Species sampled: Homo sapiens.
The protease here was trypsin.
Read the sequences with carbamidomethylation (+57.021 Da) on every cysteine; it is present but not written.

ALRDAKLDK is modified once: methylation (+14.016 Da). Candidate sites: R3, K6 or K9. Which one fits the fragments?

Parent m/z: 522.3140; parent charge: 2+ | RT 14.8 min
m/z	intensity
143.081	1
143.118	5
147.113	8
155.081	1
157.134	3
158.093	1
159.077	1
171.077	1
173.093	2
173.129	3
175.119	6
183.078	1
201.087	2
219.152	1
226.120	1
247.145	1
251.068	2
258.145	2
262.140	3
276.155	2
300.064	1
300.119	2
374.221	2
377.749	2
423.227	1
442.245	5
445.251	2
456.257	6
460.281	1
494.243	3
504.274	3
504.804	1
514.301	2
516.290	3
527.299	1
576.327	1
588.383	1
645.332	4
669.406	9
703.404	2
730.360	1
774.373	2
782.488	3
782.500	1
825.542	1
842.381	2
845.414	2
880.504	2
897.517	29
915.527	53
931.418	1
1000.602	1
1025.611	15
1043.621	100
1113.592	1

Localization to K6 is in line with b4 at 456.257, b5 at 527.299 and y6 at 703.404; localization to R3 is not. On the basis of y1 at 147.113, b6 at 669.406 and b8 at 897.517, the site that fits is K6, not K9. The modification sits at K6, so the peptide is ALRDAK[Methyl]LDK.

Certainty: probable
Fragment ions: prec (1043.621), b8 (897.517), b6 (669.406), y1 (147.113), b4 (456.257), y2 (262.140), b7 (782.488), a2 (157.134), y6 (703.404), b5 (527.299)